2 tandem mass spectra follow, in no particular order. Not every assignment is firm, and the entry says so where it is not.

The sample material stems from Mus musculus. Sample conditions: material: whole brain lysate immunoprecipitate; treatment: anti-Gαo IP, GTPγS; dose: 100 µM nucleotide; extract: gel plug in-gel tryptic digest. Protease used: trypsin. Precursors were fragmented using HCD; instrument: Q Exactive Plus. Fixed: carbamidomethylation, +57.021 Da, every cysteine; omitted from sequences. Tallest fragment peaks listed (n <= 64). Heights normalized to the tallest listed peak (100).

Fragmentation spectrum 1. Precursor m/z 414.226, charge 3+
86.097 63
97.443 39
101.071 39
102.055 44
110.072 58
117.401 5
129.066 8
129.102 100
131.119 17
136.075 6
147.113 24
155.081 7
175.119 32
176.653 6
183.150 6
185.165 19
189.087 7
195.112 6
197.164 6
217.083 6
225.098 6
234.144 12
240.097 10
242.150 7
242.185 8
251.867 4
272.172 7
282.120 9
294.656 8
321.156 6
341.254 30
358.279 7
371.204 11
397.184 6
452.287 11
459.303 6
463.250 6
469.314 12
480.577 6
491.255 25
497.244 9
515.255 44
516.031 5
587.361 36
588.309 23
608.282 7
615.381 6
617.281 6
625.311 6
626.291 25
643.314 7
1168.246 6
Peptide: KLVQEQGSHSK, probability 99%
Elemental formula: C52H89N17O18
Explained intensity: 58%
Backbone bonds with an ion: 8 of 10
Species: Mus musculus
Precursor neutral mass: 1239.656 Da
Order not fixed by the main ion series: K1-L2, G7-S8
Assignments:
- imm(L/I), 86.097
- imm(Q), 101.071
- imm(E), 102.055
- imm(H), 110.072
- y1-H2O, 129.102
- y1, 147.113
- y2, 234.144
- b2, 242.185
- int(GSH), 282.120
- b3, 341.254
- y3, 371.204
- b4-NH3, 452.287
- b4, 469.314
- y5-H2O, 497.244
- y5, 515.255
- y6-H2O, 625.311
- y6-NH3, 626.291
- y6, 643.314

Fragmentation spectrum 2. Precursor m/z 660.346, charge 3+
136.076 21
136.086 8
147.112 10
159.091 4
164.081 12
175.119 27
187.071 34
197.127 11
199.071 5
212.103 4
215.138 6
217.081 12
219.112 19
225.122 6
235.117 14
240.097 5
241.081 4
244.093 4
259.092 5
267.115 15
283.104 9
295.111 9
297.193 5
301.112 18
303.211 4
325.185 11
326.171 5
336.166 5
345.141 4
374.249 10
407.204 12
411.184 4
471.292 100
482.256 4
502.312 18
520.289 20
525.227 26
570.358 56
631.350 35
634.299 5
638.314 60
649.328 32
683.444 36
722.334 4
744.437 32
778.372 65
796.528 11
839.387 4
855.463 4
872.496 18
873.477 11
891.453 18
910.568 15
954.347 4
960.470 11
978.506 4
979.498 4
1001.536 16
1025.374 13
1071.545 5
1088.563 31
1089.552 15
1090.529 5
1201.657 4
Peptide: (+26)-HATALEELSEQLEQAKR, probability 80% / none of these, probability 20%
Precursor neutral mass: 1978.016 Da
Assignments:
- a1, 136.086
- b1, 164.081
- y1, 175.119
- int(SE-H2O), 199.071
- int(SE), 217.081
- b2, 235.117
- int(EE-H2O), 241.081
- int(EE), 259.092
- y2, 303.211
- b3, 336.166
- int(SEQ), 345.141
- y3, 374.249
- b4, 407.204
- y4, 502.312
- b5, 520.289
- y5, 631.350
- b6, 649.328
- y6, 744.437
- b7, 778.372
- y7-NH3, 855.463
- y7, 872.496
- b8, 891.453
- b9-H2O, 960.470
- y8, 1001.536
- y9-NH3, 1071.545
- y9, 1088.563
- y10, 1201.657